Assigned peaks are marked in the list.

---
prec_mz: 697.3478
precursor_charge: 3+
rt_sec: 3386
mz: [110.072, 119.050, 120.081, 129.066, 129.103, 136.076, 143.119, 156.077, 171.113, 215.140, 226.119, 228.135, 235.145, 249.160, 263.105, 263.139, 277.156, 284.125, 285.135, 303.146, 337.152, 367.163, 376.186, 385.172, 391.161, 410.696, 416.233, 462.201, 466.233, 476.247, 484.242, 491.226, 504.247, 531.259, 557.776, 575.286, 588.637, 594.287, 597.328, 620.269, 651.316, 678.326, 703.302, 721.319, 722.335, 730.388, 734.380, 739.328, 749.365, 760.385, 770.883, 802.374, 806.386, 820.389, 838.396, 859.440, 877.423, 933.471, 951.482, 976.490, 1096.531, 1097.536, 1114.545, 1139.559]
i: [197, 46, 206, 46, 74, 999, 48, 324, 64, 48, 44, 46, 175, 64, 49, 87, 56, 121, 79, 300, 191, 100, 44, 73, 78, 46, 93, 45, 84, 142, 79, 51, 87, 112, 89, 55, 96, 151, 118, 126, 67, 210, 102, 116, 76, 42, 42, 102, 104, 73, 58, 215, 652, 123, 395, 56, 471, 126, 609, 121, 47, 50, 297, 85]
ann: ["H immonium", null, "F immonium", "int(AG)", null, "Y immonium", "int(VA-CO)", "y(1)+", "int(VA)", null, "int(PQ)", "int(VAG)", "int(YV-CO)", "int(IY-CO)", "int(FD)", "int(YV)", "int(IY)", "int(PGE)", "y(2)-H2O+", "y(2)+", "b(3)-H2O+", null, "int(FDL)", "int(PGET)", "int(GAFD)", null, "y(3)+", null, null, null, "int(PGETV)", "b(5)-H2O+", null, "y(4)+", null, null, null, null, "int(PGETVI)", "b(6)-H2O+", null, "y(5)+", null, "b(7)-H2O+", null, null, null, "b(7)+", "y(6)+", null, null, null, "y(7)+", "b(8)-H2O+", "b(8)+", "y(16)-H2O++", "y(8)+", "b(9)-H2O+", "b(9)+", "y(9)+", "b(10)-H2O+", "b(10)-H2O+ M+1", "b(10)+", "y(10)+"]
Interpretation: EPQPGETVIYVAGAFDLFH (0.99)
Calculated mass: 2089.0157 Da
Intensity explained: 81%
Bonds covered: 12 of 18
Organism: Homo sapiens
Observed mass: 2089.022 Da
Residues whose order the peaks leave open: E1-T7

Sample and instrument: Sample origin: Homo sapiens. Fragmentation mode: HCD.